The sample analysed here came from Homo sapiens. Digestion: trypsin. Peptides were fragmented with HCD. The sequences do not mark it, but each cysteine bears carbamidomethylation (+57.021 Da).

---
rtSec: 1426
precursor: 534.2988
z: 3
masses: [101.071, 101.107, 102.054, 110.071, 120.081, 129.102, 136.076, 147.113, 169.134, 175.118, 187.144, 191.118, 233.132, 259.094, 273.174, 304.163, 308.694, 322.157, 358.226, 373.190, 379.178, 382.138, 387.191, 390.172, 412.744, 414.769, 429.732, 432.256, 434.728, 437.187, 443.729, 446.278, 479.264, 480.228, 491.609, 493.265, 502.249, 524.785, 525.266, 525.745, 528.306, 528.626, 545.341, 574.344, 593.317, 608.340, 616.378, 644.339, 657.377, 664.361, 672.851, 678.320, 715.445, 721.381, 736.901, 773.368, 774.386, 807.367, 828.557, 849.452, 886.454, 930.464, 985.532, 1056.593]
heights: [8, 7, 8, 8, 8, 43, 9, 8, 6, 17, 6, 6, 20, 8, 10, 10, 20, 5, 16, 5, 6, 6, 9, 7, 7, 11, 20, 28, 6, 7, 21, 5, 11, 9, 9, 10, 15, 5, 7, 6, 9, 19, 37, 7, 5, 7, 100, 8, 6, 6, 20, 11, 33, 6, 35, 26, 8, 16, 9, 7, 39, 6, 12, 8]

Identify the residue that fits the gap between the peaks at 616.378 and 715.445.
For a gap of 99.067, the match is valine (V), with residue mass 99.068.

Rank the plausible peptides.
KKEEEELVALKER (confidence 99%)

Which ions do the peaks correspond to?
101.11 (a1) | 102.05 (imm(E)) | 129.10 (b2++) | 175.12 (y1) | 259.09 (int. EE) | 273.17 (y4++) | 304.16 (y2) | 308.69 (y5++) | 358.23 (y6++) | 387.19 (b6++) | 414.77 (y7++) | 432.26 (y3) | 434.73 (b7-H2O++) | 443.73 (b7++) | 493.27 (b8++) | 528.63 (precursor-NH3+++) | 545.34 (y4) | 608.34 (y10++) | 616.38 (y5) | 672.85 (y11++) | 715.45 (y6) | 736.90 (y12++) | 773.37 (b6) | 886.45 (b7) | 985.53 (b8)